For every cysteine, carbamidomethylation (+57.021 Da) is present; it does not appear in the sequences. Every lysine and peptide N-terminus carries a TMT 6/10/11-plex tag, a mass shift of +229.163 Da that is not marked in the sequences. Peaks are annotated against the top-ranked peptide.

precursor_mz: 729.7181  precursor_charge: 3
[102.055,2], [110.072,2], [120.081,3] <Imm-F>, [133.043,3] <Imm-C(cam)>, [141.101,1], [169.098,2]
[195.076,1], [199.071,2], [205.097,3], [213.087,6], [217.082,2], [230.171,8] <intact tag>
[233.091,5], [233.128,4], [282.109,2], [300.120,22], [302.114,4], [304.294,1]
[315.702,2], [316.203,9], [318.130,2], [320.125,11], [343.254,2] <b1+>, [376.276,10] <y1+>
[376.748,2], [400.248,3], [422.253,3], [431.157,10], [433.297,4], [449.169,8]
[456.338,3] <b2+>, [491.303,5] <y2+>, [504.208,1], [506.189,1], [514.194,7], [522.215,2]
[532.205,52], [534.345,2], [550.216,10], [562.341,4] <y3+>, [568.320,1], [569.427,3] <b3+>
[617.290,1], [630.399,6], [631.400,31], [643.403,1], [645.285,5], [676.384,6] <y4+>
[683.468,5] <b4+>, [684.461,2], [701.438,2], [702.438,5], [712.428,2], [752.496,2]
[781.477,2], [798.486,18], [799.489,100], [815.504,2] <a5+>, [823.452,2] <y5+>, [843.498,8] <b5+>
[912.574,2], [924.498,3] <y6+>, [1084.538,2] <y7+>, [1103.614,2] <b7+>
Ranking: {"ILLNCPYCTFNADK": 0.90}
Modifications: only the fixed ones
Molecular formula: C92[13C]8H157N21[15N]2O27S2
Calculated monoisotopic mass: 2186.1270 Da
Share of listed intensity explained: 16%
Backbone bonds with an ion: 12 of 13
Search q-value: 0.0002
From protein: Activity-dependent neuroprotector homeobox protein (Adnp, Q9JKL8)
Species: Rattus norvegicus
Neutral mass: 2186.132 Da
Order taken from the database: P6-Y7

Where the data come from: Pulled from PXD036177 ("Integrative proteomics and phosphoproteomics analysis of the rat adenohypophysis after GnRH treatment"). Sample: Rattus norvegicus. Experimental condition: material: adenohypophysis; multiplexed conditions: negative control and GnRH (gonadorelin) treated. enzyme=trypsin. For these measurements the instrument was Q Exactive HF and fragmentation was done by HCD.